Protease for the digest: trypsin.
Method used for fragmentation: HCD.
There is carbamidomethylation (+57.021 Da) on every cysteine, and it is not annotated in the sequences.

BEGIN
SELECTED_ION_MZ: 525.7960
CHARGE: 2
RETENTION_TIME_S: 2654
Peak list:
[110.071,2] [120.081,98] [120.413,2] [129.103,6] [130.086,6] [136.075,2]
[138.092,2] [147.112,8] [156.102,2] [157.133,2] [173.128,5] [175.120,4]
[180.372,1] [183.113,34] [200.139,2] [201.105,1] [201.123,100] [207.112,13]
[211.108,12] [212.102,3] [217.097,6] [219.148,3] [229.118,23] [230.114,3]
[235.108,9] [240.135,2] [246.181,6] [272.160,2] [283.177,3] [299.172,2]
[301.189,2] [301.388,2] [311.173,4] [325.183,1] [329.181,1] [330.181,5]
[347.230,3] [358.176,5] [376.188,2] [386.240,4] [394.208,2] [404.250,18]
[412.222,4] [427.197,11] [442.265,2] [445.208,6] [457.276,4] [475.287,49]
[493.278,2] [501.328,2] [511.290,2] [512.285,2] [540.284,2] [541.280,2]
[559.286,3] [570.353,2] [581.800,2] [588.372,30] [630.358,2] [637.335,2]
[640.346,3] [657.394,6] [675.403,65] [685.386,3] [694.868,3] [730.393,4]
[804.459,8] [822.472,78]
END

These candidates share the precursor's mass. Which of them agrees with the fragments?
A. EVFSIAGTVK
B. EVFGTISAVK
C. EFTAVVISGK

EVFSIAGTVK, listed as A.

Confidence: very strong, 99%
Assignments: {"147.112": "y1", "246.181": "y2", "347.230": "y3", "404.250": "y4", "475.287": "y5", "588.372": "y6", "675.403": "y7", "822.472": "y8", "229.118": "b2", "376.188": "b3", "129.103": "y1-H2O", "130.086": "y1-NH3", "386.240": "y4-H2O", "457.276": "y5-H2O", "657.394": "y7-H2O", "804.459": "y8-H2O", "211.108": "b2-H2O", "358.176": "b3-H2O", "445.208": "b4-H2O", "201.123": "a2", "207.112": "internal-FS-CO", "212.102": "internal-AGT-H2O", "217.097": "internal-FS-H2O", "230.114": "internal-AGT", "235.108": "internal-FS", "272.160": "internal-SIA", "329.181": "internal-SIAG", "120.081": "immonium F"}